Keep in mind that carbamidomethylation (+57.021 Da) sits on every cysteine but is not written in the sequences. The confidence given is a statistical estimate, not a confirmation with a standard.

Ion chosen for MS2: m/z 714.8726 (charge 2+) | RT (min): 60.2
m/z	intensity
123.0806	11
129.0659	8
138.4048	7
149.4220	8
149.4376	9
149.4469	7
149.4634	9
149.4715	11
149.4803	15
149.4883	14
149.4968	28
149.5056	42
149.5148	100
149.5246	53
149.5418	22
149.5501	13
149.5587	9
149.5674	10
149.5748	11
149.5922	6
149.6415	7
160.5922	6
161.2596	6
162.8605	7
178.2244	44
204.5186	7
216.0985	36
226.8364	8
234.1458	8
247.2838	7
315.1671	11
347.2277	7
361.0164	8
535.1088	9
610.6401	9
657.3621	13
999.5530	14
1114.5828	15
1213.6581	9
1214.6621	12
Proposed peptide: TNVDTQIFYLSK - 0.99
PTMs: none | Molecular formula: C65H101N15O21 | Calculated mass: 1427.7296 Da | Error: +0.7 ppm | Explained intensity: 20% | Source protein: DNA-directed DNA polymerase (PBANKA_1129100, A0A509AL31) | Species: Plasmodium berghei | Order not fixed by the main ion series: T1-N2, T5-I7, F8-Y9, S11-K12
Marked peaks:
* 234.1458 = y2
* 347.2277 = y3
* 657.3621 = y5
* 999.5530 = y8
* 1114.5828 = y9
* 1213.6581 = y10
* 216.0985 = b2
* 315.1671 = b3
* 1214.6621 = y10 iso1

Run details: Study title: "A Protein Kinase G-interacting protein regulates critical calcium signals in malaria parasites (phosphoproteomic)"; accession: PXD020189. The material is from Plasmodium berghei ANKA. The study examines how the cGMP-dependent protein kinase PKG controls calcium signals in malaria parasites through its partner protein ICM1. Phosphoproteomic analysis in Plasmodium berghei gametocytes maps a densely phosphorylated ICM1 region whose phosphorylation depends on PKG activity. Recorded for this sample: strain: ANKA. Protein cleavage by trypsin. Spectra were acquired on Orbitrap Fusion Lumos.